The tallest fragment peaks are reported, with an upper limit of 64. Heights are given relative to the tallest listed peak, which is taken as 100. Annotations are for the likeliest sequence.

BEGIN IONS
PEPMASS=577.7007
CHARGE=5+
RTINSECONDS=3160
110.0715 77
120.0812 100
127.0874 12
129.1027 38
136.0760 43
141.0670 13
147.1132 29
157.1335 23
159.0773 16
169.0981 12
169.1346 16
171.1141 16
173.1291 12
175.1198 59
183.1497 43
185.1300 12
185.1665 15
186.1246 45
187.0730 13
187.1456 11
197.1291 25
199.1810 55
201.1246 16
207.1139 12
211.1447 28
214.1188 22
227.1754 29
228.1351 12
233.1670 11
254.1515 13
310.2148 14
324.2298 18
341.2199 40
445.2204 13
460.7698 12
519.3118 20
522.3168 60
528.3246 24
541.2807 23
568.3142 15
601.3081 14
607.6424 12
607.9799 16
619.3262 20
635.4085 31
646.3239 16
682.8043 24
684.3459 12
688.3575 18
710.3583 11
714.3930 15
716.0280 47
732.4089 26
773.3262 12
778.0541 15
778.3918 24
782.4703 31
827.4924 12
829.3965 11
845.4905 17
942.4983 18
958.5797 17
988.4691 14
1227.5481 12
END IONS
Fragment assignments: 110.0715 = immonium H, 120.0812 = immonium F, 175.1198 = y1, 199.1810 = a2, 227.1754 = b2, 324.2298 = internal LPI, 341.2199 = b3, 522.3168 = y4, 607.6424 = y15^3+, 607.9799 = y15^3+ isotope, 635.4085 = y5, 716.0280 = y18^3+, 778.0541 = y20^3+, 778.3918 = y20^3+ isotope, 782.4703 = y6
Likeliest peptide: IINVIGEPIDERGDIN(+0.98)TDHFLPIHR (60%) or IINVIGEPIDERGDINTDHFLPIHR via the M+1 peak (10%)
A deamidated peptide is hard to tell from a heavier isotope of the unmodified one.
Precursor neutral mass: 2883.467 Da

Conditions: Protein digestion was performed with trypsin. Peptides were fragmented with HCD.